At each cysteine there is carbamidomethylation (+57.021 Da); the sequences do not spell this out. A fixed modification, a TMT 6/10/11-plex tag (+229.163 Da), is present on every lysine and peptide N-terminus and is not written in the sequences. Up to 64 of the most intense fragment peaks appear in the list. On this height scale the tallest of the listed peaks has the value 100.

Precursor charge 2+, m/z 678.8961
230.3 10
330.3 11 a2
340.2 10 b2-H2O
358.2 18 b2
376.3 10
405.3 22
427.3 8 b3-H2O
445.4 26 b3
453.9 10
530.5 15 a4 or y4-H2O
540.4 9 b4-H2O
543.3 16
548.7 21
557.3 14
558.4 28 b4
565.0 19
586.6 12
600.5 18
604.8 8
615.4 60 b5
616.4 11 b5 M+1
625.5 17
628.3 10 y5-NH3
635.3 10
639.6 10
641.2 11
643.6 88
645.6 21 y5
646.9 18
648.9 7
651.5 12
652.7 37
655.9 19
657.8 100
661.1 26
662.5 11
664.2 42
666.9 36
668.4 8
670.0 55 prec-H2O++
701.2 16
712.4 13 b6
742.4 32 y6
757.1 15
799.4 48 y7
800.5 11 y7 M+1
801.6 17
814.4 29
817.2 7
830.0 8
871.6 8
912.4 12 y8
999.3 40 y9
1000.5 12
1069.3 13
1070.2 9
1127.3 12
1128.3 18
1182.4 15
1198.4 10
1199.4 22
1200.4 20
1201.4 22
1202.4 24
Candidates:
1. GASLGPPPYLR, 99%
Modified residues: only the fixed ones | Monoisotopic mass: 1355.7764 Da | Error: +0.9 ppm | Explained intensity: 33% | Cleavages seen: 5 of 10 | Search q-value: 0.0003 | Source protein: Autism susceptibility gene 2 protein (AUTS2, Q8WXX7) | Species: Homo sapiens | Observed mass: 1355.778 Da

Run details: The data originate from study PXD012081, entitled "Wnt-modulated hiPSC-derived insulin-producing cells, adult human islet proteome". The biological source of the sample is Homo sapiens. Conditions of this sample: run type: fraction series; material: hiPSC-derived pancreatic endocrine cells and adult pancreatic islets (mixed in TMT pool); extract: basic pH reversed-phase peptide fraction. Cleavage enzyme: trypsin. How were the spectra acquired? On Orbitrap Fusion, using CID. Fragment m/z values are accurate only to about 0.5.